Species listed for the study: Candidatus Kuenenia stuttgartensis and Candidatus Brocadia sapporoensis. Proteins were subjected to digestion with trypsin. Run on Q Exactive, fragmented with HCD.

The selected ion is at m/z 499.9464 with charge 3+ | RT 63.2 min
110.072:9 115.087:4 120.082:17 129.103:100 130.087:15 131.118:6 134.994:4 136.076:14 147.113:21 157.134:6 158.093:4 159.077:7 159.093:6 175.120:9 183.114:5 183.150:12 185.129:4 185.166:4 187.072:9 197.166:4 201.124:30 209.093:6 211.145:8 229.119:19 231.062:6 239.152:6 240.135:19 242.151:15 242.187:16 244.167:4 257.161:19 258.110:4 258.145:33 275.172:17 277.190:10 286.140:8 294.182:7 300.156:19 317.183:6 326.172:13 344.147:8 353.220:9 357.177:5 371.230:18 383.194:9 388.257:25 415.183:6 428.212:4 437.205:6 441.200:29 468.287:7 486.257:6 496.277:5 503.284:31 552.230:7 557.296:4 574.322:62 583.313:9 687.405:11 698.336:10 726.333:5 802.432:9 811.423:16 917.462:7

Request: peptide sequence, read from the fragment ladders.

The precursor sits at m/z 499.9464 with charge 3+, so the neutral mass is 1496.817 Da.

y series read C-terminus first; origin at water plus a proton (19.018):
y1 147.113: +128.095 = K
y2 275.172: +128.059 = Q
y3 388.257: +113.085 = L/I
y4 503.284: +115.027 = D
y5 574.322: +71.038 = A
y6 687.405: +113.083 = L/I
y7 802.432: +115.027 = D
y8 917.462: +115.030 = D
Delta (MH+ - last y): 580.36 = an unassigned stretch

b ions, from the N-terminus, starting at a proton (1.007):
b2 242.187: +241.180 = a gap that fits K + L/I (order open)
b3 371.230: +129.043 = E
b4 468.287: +97.057 = P
b? 811.423: +343.136 = an unassigned stretch

Across the two ladders, b 468.287 to the complement of y 917.462: 113.08 = L/I

Partial sequence: [241.180 Da]EPLDDLADLQK. Any L could be I.

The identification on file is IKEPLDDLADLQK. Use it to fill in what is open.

241.180 Da is IK, whose residues add up to 241.179.
Calculated mass 1496.809 Da; observed 1496.817 Da.

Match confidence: 0.99
Fragment ions:
129.103 y1-18
130.087 y1-17
147.113 y1
242.187 b2
257.161 y2-18
258.145 y2-17
275.172 y2
300.156 int. DLA
326.172 int. PLD
344.147 int. LDD
353.220 b3-18
357.177 int. DLQ
371.230 b3
388.257 y3
415.183 int. DDLA
428.212 int. ADLQ
441.200 int. PLDD
468.287 b4
486.257 y4-17
503.284 y4
557.296 y5-17
574.322 y5
687.405 y6
802.432 y7
811.423 b7
917.462 y8